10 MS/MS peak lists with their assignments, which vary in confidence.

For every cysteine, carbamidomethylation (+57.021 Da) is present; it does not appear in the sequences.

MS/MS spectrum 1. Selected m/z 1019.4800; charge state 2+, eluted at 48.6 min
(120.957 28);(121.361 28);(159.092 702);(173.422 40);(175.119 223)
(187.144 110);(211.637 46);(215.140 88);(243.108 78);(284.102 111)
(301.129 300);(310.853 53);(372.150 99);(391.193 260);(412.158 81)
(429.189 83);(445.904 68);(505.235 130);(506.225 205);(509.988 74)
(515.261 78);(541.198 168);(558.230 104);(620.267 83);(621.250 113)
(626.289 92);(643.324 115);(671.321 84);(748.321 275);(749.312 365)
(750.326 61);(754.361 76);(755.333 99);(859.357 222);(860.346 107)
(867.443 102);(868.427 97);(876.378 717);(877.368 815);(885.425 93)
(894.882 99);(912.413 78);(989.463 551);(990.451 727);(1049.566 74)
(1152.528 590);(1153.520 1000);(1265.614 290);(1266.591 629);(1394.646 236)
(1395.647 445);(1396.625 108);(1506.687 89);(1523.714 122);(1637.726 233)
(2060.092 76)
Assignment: TLWNQELYIQQDN(deam)SER
Probability correct: 40%
Other contenders: TLWNQELYIQ(deam)QDNSER (confidence 35%); TLWNQELYIQQ(deam)DNSER (confidence 20%)
Localization is not certain.
Interpreted peaks, taking the likeliest candidate: y9 at 1153.52, y7 at 877.37, y8 at 990.45, immonium W at 159.09, y10 at 1266.59, y11 at 1395.65, y6 at 749.31, WN internal at 301.13, y3 at 391.19, y13 at 1637.73, y1 at 175.12, y7-18 at 859.36, y4 at 506.23, y12 at 1523.71, b5 at 643.32, y5 at 621.25, a2 at 187.14, y7-17 at 860.35, WNQE internal at 558.23, b7-18 at 867.44, b6-17 at 755.33, NQE internal at 372.15, b7-17 at 868.43, b5-17 at 626.29, y12-17 at 1506.69, b2 at 215.14, WNQ internal at 429.19, y14^2 at 912.41, b4 at 515.26, NQ internal at 243.11, b6-18 at 754.36

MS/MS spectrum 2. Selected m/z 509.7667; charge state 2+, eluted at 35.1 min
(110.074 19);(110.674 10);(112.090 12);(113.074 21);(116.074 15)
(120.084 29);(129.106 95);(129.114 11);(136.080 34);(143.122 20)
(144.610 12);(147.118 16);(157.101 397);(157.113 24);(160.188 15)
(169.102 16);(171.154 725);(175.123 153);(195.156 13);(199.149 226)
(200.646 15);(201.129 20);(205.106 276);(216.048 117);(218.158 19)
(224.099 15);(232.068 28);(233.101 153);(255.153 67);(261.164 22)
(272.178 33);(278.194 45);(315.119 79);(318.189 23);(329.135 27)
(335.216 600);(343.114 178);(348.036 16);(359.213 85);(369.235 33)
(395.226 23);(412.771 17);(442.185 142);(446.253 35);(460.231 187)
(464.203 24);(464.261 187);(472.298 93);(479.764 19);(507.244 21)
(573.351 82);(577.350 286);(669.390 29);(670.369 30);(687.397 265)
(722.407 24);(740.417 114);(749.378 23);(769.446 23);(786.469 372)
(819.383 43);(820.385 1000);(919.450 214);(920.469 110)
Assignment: TMVNTLSPR
Probability correct: 60%
Other contenders: other (confidence 40%)
Interpreted peaks: immonium R at 129.11

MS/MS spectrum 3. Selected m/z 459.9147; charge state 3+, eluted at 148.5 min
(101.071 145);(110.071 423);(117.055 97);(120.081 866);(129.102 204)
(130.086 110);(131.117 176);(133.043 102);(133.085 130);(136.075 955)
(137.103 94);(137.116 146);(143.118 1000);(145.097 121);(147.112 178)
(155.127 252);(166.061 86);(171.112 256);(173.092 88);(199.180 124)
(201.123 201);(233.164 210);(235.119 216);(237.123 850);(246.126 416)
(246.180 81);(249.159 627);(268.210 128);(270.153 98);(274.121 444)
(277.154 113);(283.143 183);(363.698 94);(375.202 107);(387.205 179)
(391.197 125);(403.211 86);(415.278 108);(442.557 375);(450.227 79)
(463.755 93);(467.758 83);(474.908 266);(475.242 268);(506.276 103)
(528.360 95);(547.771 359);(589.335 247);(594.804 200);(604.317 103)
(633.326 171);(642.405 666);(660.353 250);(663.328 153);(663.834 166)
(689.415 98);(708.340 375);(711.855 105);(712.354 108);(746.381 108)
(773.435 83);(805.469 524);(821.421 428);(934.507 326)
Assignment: (ac)-QLCILYLGNNK
Probability correct: 35%
Other contenders: other (confidence 65%)
Interpreted peaks: immonium Y at 136.08, y1-18 at 129.10, y1 at 147.11, immonium Q at 101.07, y1-17 at 130.09, y3 at 375.20, y10^2 at 604.32, immonium C(cam) at 133.04

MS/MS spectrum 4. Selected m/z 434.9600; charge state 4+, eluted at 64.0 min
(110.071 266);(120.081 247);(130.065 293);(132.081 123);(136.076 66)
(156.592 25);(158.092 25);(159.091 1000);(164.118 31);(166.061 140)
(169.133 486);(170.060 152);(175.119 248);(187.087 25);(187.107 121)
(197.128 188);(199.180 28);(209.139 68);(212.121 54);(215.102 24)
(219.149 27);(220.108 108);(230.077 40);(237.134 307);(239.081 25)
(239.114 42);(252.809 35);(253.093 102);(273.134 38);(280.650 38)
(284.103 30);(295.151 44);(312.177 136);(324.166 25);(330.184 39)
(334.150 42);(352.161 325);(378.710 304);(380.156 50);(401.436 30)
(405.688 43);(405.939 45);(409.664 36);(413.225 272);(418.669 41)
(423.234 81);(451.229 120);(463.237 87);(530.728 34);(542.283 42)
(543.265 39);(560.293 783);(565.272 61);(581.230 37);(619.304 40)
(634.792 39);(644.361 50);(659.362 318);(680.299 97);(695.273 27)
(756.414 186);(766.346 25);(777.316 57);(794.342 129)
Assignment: VHDVNDNWPVFTHR via the M+1 peak
Probability correct: 75%
Other contenders: VHDVNDN(deam)WPVFTHR (confidence 15%)
The extra dalton could be deamidation or an isotope peak.
Interpreted peaks, taking the likeliest candidate: immonium W at 159.09, y4 at 560.29, PV-28 internal at 169.13, b3 at 352.16, y5 at 659.36, b2 at 237.13, y6^2 at 378.71, y3 at 413.23, immonium H at 110.07, y1 at 175.12, immonium F at 120.08, PV internal at 197.13, y6 at 756.41, y2 at 312.18, b7 at 794.34, DV-28 internal at 187.11, b4 at 451.23, HD internal at 253.09, b6 at 680.30, y7-17^2 at 463.24, a4 at 423.23, a2 at 209.14, b5 at 565.27, b7-17 at 777.32, y2-17 at 295.15, b3-18 at 334.15, y4-18 at 542.28, TH internal at 239.11, ND internal at 230.08, y10-17^2 at 634.79, y5^2 at 330.18, y4-17 at 543.27, y4^2 at 280.65, y6^3 at 252.81, b9-17^2 at 530.73, y1-17 at 158.09, a3 at 324.17, a7 at 766.35, y2^2 at 156.59, DV internal at 215.10

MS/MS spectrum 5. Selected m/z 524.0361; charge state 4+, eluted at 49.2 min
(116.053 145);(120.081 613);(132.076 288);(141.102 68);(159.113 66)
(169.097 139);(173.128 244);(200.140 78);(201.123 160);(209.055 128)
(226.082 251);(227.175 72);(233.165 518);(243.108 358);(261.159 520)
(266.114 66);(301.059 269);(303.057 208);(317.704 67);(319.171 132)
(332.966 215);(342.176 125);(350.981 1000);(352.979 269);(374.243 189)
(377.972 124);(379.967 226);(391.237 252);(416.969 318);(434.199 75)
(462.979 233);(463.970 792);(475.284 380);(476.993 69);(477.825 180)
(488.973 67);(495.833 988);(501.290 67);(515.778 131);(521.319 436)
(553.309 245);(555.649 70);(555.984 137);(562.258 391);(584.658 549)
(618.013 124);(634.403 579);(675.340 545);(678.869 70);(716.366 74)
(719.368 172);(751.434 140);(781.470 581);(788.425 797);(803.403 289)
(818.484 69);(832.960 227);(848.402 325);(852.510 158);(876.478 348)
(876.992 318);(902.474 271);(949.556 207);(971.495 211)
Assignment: NQVSYVRPAEPAFLARFK
Probability correct: 99%
Interpreted peaks: immonium F at 120.08, y6 at 781.47, y5 at 634.40, y15^3 at 584.66, y4^2 at 261.16, y4 at 521.32, y8^2 at 475.28, b2 at 243.11, y15^2 at 876.48, y6^2 at 391.24, b2-17 at 226.08, y14^2 at 832.96, y8 at 949.56, y7 at 852.51, y13^2 at 751.43, y14^3 M+1 at 555.98, b3 at 342.18, y14^3 at 555.65, y13^3 at 501.29, y5^2 at 317.70

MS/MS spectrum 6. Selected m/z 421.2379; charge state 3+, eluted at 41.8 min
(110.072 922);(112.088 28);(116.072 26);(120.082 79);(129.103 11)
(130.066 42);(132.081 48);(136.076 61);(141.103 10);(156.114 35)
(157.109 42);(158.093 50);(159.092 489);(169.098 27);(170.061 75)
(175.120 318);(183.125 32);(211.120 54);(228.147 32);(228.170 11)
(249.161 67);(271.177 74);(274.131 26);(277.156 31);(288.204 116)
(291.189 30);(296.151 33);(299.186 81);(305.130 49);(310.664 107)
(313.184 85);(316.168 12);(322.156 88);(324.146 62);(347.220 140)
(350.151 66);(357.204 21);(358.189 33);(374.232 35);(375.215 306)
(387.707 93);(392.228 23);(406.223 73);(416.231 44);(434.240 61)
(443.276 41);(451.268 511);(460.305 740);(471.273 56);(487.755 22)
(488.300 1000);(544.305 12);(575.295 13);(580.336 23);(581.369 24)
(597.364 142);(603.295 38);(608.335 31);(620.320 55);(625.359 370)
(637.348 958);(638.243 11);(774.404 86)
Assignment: RAFLHWYLR
Probability correct: 99%
Interpreted peaks: b4 at 488.30, y4 at 637.35, immonium H at 110.07, a4 at 460.31, y3 at 451.27, immonium W at 159.09, b5 at 625.36, y1 at 175.12, b3 at 375.22, a5 at 597.36, a3 at 347.22, y2 at 288.20, y4-17^2 at 310.66, y5^2 at 387.71, WY-28 internal at 322.16, y5 at 774.40, b5^2 at 313.18, immonium F at 120.08, y2-17 at 271.18, b6^2 at 406.22, YL-28 internal at 249.16, WY internal at 350.15, HW internal at 324.15, y3-17 at 434.24, immonium Y at 136.08, b4-17 at 471.27, y4-17 at 620.32, b2-17 at 211.12, y1-17 at 158.09, y1-18 at 157.11, HW-28 internal at 296.15, b3-17 at 358.19, b2 at 228.15, b5-17 at 608.34, YL internal at 277.16, immonium R-17 at 112.09, b7^2 at 487.76, b3-18 at 357.20

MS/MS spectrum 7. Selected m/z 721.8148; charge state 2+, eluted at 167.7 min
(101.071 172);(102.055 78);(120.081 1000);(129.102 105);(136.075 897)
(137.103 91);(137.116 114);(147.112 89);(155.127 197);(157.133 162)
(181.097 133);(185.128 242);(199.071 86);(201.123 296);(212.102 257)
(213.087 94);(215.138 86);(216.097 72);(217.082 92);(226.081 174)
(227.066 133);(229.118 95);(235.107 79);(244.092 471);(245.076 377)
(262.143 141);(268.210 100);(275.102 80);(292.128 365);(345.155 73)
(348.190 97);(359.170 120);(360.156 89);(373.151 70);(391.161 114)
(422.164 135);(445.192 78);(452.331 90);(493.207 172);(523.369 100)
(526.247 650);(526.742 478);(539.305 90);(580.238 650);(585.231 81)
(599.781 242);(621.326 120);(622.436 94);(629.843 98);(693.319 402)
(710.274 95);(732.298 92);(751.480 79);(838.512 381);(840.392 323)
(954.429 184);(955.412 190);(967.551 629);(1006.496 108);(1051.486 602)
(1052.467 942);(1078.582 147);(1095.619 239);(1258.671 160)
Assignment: ENFPN(deam)FLSACDK
Probability correct: 90%
Other contenders: ENFPNFLSACDK via the M+1 peak (confidence 5%)
Interpreted peaks, taking the likeliest candidate: immonium F at 120.08, y9 at 1052.47, y5 at 580.24, y9^2 at 526.74, b2 at 244.09, y6 at 693.32, y7 at 840.39, LS internal at 201.12, y8 at 955.41, b2-18 at 226.08, y4 at 493.21, y2 at 262.14, y3 at 422.16, b2-17 at 227.07, NFP internal at 359.17, b3 at 391.16, y1-18 at 129.10, FLS internal at 348.19, PN(deam) internal at 213.09, b6-18 at 732.30, y1 at 147.11, FPN(deam) internal at 360.16, b5-18 at 585.23, a1 at 102.06, a2 at 216.10, b3-18 at 373.15

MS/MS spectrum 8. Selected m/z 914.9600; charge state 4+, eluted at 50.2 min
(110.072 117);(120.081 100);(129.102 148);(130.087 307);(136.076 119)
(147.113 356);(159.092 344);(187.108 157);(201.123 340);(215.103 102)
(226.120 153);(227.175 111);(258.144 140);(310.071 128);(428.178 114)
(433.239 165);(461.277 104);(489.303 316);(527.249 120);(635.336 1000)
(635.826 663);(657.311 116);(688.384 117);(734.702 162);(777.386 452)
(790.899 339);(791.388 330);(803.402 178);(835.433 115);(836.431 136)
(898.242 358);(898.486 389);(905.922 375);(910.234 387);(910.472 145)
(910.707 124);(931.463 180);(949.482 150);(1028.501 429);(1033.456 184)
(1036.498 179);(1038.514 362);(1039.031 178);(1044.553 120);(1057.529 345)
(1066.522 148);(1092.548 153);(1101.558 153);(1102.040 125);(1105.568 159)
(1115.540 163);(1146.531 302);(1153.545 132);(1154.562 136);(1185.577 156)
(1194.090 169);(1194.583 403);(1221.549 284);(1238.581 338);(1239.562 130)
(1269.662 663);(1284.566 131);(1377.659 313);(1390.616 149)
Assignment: VTLFLHNNEVFHEPHIADSWPQLQDHFSAVK via the M+1 peak
Probability correct: 90%
Interpreted peaks: y11^2 at 635.34, y11 at 1269.66, b20^2 M+1 at 1194.58, y18^2 at 1038.51, y1 at 147.11, b18^2 at 1057.53, immonium W at 159.09, b2 at 201.12, b13^2 at 790.90, y1-17 at 130.09, y8 at 931.46, y7 at 803.40, b20^2 at 1194.09, b20-17^2 at 1185.58, b19-17^2 at 1092.55, y1-18 at 129.10, SAV internal at 258.14, y9 at 1044.55, immonium H at 110.07, y6 at 688.38, b4 at 461.28, immonium F at 120.08

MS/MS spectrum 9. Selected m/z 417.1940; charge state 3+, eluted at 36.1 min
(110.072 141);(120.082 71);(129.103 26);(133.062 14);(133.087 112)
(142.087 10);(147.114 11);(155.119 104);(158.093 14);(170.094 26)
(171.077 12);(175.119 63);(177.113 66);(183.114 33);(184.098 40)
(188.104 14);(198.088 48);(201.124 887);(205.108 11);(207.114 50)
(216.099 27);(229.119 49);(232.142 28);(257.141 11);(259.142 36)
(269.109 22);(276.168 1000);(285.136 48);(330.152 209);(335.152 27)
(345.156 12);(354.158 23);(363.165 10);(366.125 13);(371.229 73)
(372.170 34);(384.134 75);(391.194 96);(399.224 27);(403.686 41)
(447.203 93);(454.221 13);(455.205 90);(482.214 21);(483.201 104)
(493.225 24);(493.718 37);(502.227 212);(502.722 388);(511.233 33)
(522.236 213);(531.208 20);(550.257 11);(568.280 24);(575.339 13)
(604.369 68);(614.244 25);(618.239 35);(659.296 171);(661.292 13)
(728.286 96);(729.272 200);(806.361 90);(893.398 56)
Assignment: N(deam)IQSFHMDTR
Probability correct: 99%
Interpreted peaks: y2 at 276.17, a2 at 201.12, y8-17^2 at 502.72, y4 at 522.24, y8-18^2 at 502.23, y5^2 at 330.15, y5 at 659.30, immonium H at 110.07, y3 at 391.19, y7^2 at 447.20, y6 at 806.36, HMD internal at 384.13, immonium F at 120.08, y1 at 175.12, y7 at 893.40, b2 at 229.12, FH internal at 285.14, QS-18 internal at 198.09, y6^2 at 403.69, y2-17 at 259.14, SFH internal at 372.17, y8^2 at 511.23, QS internal at 216.10, SFH-18 internal at 354.16, HM internal at 269.11, FHMD internal at 531.21, y1-17 at 158.09, QS-28 internal at 188.10, QSF-18 internal at 345.16, FH-28 internal at 257.14, QSF internal at 363.17

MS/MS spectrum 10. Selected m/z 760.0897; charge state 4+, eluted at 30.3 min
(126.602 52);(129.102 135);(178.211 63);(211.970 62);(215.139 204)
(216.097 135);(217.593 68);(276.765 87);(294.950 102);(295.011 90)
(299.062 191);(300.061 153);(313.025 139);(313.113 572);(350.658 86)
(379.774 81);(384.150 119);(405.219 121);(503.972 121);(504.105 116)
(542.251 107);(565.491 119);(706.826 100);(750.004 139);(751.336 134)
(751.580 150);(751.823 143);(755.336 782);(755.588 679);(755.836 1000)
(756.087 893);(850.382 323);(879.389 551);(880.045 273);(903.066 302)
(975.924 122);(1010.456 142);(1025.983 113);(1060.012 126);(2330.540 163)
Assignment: QSNASSDVEVEEKETSVSKEDTDHEEK via the M+1 peak
Probability correct: 90%
Interpreted peaks: parent-17^4 M+1 at 755.84, parent-17^4 M+2 at 756.09, parent-18^4 at 755.34, parent-17^4 at 755.59, b3-17 at 313.11, y23^3 at 879.39, y22^3 at 850.38, y24^3 at 903.07, y17^2 at 1010.46, y19^3 at 750.00, b2 at 216.10, y1-18 at 129.10, b4-17 at 384.15, y4 at 542.25

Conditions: Taxonomy: Homo sapiens. Proteins were digested with trypsin. Fragmentation used: HCD.